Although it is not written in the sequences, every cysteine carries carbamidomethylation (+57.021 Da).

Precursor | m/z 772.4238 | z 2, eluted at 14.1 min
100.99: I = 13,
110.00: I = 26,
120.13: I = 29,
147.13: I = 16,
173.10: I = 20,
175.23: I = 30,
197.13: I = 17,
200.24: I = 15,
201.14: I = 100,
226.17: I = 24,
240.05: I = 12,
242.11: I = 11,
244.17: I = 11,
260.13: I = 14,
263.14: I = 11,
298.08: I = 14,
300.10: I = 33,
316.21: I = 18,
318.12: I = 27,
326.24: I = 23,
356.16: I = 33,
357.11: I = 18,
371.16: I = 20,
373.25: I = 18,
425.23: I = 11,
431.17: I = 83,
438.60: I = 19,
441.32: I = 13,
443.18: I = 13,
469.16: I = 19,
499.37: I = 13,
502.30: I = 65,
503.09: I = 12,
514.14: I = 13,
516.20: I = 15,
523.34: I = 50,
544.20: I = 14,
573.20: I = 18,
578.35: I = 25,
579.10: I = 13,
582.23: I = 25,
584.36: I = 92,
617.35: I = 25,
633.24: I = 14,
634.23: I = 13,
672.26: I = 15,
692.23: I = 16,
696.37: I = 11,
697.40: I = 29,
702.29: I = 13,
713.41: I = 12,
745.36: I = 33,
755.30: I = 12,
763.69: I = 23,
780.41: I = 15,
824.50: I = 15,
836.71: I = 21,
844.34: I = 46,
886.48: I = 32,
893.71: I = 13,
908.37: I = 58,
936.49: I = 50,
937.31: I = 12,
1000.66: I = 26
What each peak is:
ion	m/z
y1	147.13
a2	173.10
b2	201.14
y2-H2O	242.11
y2	260.13
b3-H2O	298.08
b3	316.21
b4	431.17
a5	516.20
b5	544.20
a6	573.20
y5	584.36
y6	697.40
precursor-H2O++	763.69
y7	844.34
y9	1000.66
Putative IDs:
1) LSDDIGVM[Oxidation]LPQVLK 99%
Mods: oxidation on M8
Monoisotopic mass: 1542.8327 Da
Precursor mass error: +0.2 ppm
Intensity explained: 34%
Bond coverage: 9 of 13
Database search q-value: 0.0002
Measured neutral mass: 1542.833 Da

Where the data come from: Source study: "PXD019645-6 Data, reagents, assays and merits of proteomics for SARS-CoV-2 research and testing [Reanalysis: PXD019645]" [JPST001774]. The data also support Vero E6 genome annotation and spectral libraries for DIA and PRM assays of viral proteins. Digested with trypsin. Instrument = Orbitrap Fusion Lumos. Low-resolution MS/MS; allow 0.5 m/z on fragment masses.